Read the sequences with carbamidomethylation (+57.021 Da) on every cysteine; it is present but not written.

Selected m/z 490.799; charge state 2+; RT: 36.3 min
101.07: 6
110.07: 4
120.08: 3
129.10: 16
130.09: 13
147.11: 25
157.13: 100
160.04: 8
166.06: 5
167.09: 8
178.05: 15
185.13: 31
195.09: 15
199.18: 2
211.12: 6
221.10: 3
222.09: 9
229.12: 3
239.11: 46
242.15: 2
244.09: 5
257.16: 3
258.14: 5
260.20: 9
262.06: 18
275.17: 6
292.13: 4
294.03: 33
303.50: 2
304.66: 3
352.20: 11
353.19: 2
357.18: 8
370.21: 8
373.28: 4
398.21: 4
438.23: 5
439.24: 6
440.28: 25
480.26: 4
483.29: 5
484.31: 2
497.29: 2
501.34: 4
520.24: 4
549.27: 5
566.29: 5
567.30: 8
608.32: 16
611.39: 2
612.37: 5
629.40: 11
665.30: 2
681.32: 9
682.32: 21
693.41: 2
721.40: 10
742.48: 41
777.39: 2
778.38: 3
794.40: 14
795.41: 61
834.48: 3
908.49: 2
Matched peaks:
ion	m/z
y1	147.11
y2	260.20
y3	373.28
y4	501.34
y5	629.40
y6	742.48
y7++	440.28
b2	239.11
b3	352.20
b4	480.26
b5	608.32
b5++	304.66
b6	721.40
b7	834.48
y1-H2O	129.10
y1-NH3	130.09
y4-NH3	484.31
y5-NH3	612.37
b2-H2O	221.10
a2	211.12
a6	693.41
int. IQQ	370.21
int. IQQL	483.29
Imm-Q	101.07
Imm-H	110.07
Likeliest peptide: THIQQLLK [99%]
PTMs: none | Chemical formula: C44H77N13O12 | Bonds covered: 7 of 7 | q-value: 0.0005 | Observed mass: 979.583 Da | Order taken from the database: none

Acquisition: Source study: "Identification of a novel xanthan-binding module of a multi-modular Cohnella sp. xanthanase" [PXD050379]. Organism: Cohnella sp. The sample: strain: 56 VKM B-36720; genome: JAZDQE000000000; material: culture supernatant (secretome); extract: in-gel tryptic digest. Protease used: trypsin. Instrument: Q Exactive HF; fragmentation: HCD.